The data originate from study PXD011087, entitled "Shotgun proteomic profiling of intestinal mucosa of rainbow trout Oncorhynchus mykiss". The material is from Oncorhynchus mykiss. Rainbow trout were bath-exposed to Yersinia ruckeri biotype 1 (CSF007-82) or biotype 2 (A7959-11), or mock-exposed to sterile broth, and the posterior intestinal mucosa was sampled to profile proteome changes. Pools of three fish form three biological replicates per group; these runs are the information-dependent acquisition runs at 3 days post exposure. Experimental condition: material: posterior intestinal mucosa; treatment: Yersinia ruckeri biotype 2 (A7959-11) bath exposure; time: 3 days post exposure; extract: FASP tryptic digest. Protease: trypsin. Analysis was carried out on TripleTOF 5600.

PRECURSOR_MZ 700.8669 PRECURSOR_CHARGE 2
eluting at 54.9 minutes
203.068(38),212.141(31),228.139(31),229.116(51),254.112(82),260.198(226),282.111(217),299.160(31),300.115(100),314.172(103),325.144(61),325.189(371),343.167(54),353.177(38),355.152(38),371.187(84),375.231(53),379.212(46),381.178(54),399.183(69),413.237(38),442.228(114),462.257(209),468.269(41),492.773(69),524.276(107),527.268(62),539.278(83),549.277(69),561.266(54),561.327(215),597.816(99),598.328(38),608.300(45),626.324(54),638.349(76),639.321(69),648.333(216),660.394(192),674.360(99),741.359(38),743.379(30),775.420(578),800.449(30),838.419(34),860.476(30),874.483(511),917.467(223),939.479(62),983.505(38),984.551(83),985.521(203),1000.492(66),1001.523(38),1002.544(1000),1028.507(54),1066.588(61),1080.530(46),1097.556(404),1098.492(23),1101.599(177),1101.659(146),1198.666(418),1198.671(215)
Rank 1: DSPVQVDVVSDLK
Posterior probability: 0.99
Other candidates: none found
Elemental formula: C60H101N15O23; Explained intensity: 65%; Bonds covered: 10 of 12; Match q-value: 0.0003; Residues whose order the peaks leave open: D1-S2, L12-K13
Ions assigned: 203.068 is b2, 229.116 is DL internal, 260.198 is y2, 282.111 is b3-18, 300.115 is b3, 314.172 is VDV internal, 325.189 is PVQ internal, 375.231 is y3, 379.212 is y7-18^2, 381.178 is b4-18, 399.183 is b4, 413.237 is VDVV internal, 442.228 is VQVD internal, 462.257 is y4, 492.773 is y9-18^2, 561.327 is y5, 608.300 is b6-18, 626.324 is b6, 638.349 is PVQVDV internal, 660.394 is y6, 775.420 is y7, 874.483 is y8, 939.479 is b9, 984.551 is y9-18, 985.521 is y9-17, 1002.544 is y9, 1101.599 is y10, 1198.666 is y11